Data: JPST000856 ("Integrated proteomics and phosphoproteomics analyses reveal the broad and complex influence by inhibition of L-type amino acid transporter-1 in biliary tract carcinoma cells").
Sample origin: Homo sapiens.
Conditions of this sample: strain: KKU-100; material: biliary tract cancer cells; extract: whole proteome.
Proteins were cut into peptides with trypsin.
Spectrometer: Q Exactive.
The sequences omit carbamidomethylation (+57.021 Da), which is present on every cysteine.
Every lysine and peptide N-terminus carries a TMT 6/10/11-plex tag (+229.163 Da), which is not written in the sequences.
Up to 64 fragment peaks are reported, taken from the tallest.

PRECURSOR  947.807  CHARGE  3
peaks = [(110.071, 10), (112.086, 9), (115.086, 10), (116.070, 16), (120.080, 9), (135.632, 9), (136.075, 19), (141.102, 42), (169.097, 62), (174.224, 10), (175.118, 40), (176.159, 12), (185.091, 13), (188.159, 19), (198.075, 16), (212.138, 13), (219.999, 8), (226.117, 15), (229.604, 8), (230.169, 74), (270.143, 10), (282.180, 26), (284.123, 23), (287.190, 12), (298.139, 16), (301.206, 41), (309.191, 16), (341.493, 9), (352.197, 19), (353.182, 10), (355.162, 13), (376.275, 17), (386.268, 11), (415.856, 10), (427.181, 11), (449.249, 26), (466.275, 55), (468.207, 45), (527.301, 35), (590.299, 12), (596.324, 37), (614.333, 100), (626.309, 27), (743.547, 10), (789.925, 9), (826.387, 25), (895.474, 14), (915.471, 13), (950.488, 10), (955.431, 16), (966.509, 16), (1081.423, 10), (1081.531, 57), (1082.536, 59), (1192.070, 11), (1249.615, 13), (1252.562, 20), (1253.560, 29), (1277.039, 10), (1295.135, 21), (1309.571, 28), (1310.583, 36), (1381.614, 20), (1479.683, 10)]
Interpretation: APESPPSADPALVAGPAEEAECPPPR [very strong, 99%]
Mods: only the fixed ones | Molecular formula: C120[13C]4H194N31[15N]O42S | Intensity explained: 74% | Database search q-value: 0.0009 | Taxon: Homo sapiens | Neutral mass: 2840.399 Da | Residues the ladder does not order: P2-E3, P5-S7, P10-A11, V13-A14, P16-E18, A20-E21
Identified fragments:
112.086	R-NH3 immonium
141.102	internal PA-CO
169.097	internal PA
175.118	y1
185.091	internal SP
226.117	internal AGP
230.169	intact tag
282.180	internal PAL
284.123	internal ADP
298.139	internal PAE
301.206	b1
352.197	y3-NH3
353.182	internal PPSA
355.162	internal ADPA
427.181	internal PAEE
449.249	y4-NH3
466.275	y4
468.207	internal PPSAD
527.301	b3
596.324	b4-H2O
614.333	b4
626.309	y5
826.387	y7
895.474	b7
955.431	y8
966.509	b8
1081.531	b9
1082.536	b9 isotope
1249.615	b11
1252.562	y11
1253.560	y11 isotope
1309.571	y12
1310.583	y12 isotope
1479.683	y14